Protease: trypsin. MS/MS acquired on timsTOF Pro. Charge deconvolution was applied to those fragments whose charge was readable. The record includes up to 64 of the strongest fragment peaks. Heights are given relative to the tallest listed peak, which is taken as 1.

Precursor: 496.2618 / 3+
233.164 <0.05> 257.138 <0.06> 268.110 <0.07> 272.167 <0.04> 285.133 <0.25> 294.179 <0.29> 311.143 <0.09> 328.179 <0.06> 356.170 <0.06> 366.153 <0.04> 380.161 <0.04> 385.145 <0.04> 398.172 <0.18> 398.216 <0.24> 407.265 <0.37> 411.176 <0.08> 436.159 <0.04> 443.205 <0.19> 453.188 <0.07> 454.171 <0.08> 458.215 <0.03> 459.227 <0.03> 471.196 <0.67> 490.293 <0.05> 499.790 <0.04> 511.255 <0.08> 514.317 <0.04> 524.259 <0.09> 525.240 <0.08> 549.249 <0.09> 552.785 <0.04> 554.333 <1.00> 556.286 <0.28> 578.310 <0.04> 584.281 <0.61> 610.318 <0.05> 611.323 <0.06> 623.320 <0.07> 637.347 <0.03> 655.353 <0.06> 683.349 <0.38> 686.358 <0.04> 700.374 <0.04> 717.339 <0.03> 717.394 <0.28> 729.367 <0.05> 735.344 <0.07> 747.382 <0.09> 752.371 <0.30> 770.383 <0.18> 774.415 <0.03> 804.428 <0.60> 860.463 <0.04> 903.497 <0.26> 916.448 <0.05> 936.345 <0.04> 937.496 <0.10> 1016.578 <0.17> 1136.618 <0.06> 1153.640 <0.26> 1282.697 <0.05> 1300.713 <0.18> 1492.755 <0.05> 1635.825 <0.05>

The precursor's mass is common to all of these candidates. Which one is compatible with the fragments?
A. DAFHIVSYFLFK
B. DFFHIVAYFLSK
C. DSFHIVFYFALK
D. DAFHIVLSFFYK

The answer is A. Count of matched b and y ions: 13 for A, 0 for B, 0 for C and 8 for D.

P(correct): 99%
Ions assigned: 294.179 = y2, 407.265 = y3, 554.333 = y4, 717.394 = y5, 804.428 = y6, 903.497 = y7, 1016.578 = y8, 1153.640 = y9, 1300.713 = y10, 471.196 = b4, 584.281 = b5, 683.349 = b6, 770.383 = b7, 700.374 = y5-NH3, 499.790 = y8-H2O++, 1136.618 = y9-NH3, 1282.697 = y10-H2O, 453.188 = b4-H2O, 752.371 = b7-H2O, 458.215 = b8-H2O++, 443.205 = a4, 556.286 = a5, 655.353 = a6, 257.138 = int FH-CO, 285.133 = int FH, 356.170 = int AFH, 380.161 = int SYF-H2O, 398.172 = int SYF, 398.216 = int FHI, 511.255 = int SYFL